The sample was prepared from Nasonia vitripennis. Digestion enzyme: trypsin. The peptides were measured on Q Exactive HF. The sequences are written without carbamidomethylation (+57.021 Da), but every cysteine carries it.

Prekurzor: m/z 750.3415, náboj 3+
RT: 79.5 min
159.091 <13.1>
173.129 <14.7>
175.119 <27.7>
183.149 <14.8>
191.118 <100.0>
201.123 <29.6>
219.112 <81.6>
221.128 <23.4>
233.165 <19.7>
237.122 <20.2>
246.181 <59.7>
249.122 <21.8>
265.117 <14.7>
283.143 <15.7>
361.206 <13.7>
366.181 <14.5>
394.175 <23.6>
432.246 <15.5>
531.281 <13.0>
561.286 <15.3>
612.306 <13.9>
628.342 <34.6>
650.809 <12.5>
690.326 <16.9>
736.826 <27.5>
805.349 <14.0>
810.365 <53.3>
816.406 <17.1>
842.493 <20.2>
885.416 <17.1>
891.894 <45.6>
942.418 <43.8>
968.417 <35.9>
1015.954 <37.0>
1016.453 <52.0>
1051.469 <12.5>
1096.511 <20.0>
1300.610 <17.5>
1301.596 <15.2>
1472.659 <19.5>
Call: FAFTYFGDGFKYDEAEDVK (confidence 0.99)
PTMs: none
Elemental formula: C107H141N21O33
Theoretical neutral mass: 2248.0001 Da
Precursor error: +1.2 ppm
Explained intensity: 74%
Bond coverage: 14 of 18
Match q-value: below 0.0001
Measured neutral mass: 2248.003 Da
Residues the ladder does not order: G7-D8, G9-F10, A15-E16, V18-K19
Explained peaks:
159.091 <13.1> (?)
173.129 <14.7> (?)
175.119 <27.7> (?)
183.149 <14.8> (?)
191.118 <100.0> (a2)
201.123 <29.6> (?)
219.112 <81.6> (b2)
221.128 <23.4> (int(FT-CO))
233.165 <19.7> (?)
237.122 <20.2> (int(TY-CO))
246.181 <59.7> (y2)
249.122 <21.8> (int(FT))
265.117 <14.7> (int(TY))
283.143 <15.7> (?)
361.206 <13.7> (y3)
366.181 <14.5> (b3)
394.175 <23.6> (y7-H2O²⁺)
432.246 <15.5> (?)
531.281 <13.0> (?)
561.286 <15.3> (y5)
612.306 <13.9> (?)
628.342 <34.6> (?)
650.809 <12.5> (y11²⁺)
690.326 <16.9> (y6)
736.826 <27.5> (y13²⁺)
805.349 <14.0> (y7)
810.365 <53.3> (y14²⁺)
816.406 <17.1> (?)
842.493 <20.2> (?)
885.416 <17.1> (?)
891.894 <45.6> (y15²⁺)
942.418 <43.8> (y16²⁺)
968.417 <35.9> (y8)
1015.954 <37.0> (y17²⁺)
1016.453 <52.0> (y17²⁺+i)
1051.469 <12.5> (y18²⁺)
1096.511 <20.0> (y9)
1300.610 <17.5> (y11)
1301.596 <15.2> (?)
1472.659 <19.5> (y13)